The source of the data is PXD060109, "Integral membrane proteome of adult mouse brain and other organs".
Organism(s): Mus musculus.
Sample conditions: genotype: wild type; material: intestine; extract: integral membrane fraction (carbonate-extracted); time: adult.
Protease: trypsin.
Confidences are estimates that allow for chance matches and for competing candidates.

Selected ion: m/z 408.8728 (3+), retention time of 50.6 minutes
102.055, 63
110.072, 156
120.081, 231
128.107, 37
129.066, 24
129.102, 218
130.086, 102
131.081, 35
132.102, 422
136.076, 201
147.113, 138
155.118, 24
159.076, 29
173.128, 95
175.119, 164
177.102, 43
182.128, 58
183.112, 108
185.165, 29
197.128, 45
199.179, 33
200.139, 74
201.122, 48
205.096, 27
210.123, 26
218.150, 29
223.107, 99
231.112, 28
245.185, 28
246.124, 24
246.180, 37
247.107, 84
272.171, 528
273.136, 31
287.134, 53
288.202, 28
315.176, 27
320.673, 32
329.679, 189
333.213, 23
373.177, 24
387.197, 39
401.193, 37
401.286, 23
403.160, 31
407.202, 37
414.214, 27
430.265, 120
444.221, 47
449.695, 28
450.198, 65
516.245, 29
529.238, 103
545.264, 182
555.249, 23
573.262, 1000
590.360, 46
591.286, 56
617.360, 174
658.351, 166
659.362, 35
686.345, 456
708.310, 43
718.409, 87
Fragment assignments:
129.102,y1-H2O
130.086,y1-NH3
136.076,imm(Y)
147.113,y1
223.107,a2
246.180,y2
333.213,y3
401.193,y7-NH3^2
407.202,b3
430.265,y4
Assignment: SYRLC(cam)DPSVK
Confidence: high, 90%
PTMs: carbamidomethylation on C5
Mass error: -0.2 ppm
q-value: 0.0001
From protein: Mitochondrial amidoxime reducing component 2 (Mtarc2, Q922Q1)
Order taken from the database: S1-R3, L4-D6
Looks chimeric with: SAREEIL/2 at m/z 409.22, with y1 132.102, b2 159.076, y2 245.185, b3 315.176, b4 444.221, b5 573.262, b6 686.345